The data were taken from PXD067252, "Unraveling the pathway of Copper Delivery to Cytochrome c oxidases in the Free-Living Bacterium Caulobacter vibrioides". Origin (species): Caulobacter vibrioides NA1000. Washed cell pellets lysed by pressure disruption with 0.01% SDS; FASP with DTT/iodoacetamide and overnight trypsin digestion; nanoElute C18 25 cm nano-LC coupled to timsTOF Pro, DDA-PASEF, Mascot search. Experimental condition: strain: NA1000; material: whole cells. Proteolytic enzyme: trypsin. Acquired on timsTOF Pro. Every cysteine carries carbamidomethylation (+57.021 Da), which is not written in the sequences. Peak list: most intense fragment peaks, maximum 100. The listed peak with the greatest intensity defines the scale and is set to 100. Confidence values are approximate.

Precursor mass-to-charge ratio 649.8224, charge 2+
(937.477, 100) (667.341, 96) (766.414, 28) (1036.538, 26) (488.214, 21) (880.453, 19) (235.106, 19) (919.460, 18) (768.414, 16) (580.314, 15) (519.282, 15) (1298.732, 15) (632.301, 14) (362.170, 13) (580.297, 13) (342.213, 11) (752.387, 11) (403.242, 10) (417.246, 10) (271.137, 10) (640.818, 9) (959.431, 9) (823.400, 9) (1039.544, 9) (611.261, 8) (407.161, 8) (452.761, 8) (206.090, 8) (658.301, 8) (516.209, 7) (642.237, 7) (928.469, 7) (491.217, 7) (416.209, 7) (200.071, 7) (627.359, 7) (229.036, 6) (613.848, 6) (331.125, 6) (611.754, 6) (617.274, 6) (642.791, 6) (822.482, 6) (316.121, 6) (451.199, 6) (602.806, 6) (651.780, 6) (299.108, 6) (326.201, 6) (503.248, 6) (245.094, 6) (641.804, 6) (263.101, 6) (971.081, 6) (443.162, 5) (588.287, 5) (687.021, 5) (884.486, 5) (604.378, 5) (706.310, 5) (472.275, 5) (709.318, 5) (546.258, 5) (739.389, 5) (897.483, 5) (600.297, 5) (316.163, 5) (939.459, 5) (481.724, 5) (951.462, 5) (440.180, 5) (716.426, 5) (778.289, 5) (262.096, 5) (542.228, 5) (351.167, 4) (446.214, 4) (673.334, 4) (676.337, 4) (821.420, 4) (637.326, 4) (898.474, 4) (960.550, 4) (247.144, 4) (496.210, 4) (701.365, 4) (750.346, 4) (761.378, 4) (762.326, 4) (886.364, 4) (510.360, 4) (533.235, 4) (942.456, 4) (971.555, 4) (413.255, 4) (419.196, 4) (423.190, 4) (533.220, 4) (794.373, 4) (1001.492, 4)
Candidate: DFVGNVSYELR
Match probability: 99%
PTMs: none | Chemical formula: C58H87N15O19 | Calculated monoisotopic mass: 1297.6303 Da | Share of listed intensity explained: 44% | Cleavages seen: 7 of 10 | Protein: Sensor protein DivL (divL, Q9RQQ9) | Residues: 543-553 | Organism: Caulobacter vibrioides | Observed mass: 1297.630 Da
Annotated peaks:
235.106 a2
245.094 b2-H2O
247.144 FV internal
263.101 b2
362.170 b3
417.246 y3
419.196 b4
516.209 b5-NH3
533.235 b5
580.314 y4
632.301 b6
640.818 precursor-H2O 2+
667.341 y5
766.414 y6
880.453 y7
919.460 y8-H2O
937.477 y8
1036.538 y9